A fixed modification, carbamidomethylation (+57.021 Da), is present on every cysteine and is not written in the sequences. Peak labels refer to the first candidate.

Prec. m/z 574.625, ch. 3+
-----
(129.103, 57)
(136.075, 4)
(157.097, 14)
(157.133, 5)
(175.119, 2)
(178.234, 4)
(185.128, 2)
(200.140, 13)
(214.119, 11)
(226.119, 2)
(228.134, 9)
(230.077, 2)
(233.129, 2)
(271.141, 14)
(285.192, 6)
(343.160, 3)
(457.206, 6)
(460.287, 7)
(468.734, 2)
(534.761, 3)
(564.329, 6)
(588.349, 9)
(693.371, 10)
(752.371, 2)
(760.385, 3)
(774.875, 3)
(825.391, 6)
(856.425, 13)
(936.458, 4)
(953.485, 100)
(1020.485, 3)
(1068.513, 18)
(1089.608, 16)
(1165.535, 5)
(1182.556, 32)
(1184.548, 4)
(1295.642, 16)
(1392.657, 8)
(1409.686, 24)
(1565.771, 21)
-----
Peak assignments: 564.33 = y4+; 693.37 = y5+ +E; 856.43 = y6+ +Y; 953.49 = y7+ +P; 1068.51 = y8+ +D; 534.76 = y8++; 1182.56 = y9+ +N; 1295.64 = y10+ +L; 1409.69 = y11+ +N; 1565.77 = y13+ +GV; 157.10 = b2+ +GV; 214.12 = b3+ +G; 936.46 = y7-NH3+; 468.73 = y7-NH3++; 1165.54 = y9-NH3+; 1392.66 = y11-NH3+; 774.88 = y13-NH3++; 129.10 = a2+; 200.14 = internal NL-CO; 228.13 = internal NL; 230.08 = internal ND; 271.14 = internal GVN; 343.16 = internal LND; 457.21 = internal NLND; 136.08 = Y immonium
Candidate peptides:
- GVGVNLNDPYENFRK - secure, 99%
PTMs: none | Formula: C76H116N22O24 | Observed mass: 1720.853 Da | Residues the ladder does not order: G1-V2, N12-K15

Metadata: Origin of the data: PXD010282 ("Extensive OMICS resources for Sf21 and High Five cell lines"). The study covers Spodoptera frugiperda and Trichoplusia ni. Sample details: strain: High Five; material: cells; extract: tryptic peptides, high pH reversed-phase prefractionated; method: MaxQuant Andromeda peak list, HCD FTMS. Proteolysis was carried out with trypsin. The software merged each recognised isotope cluster into one peak at charge 1.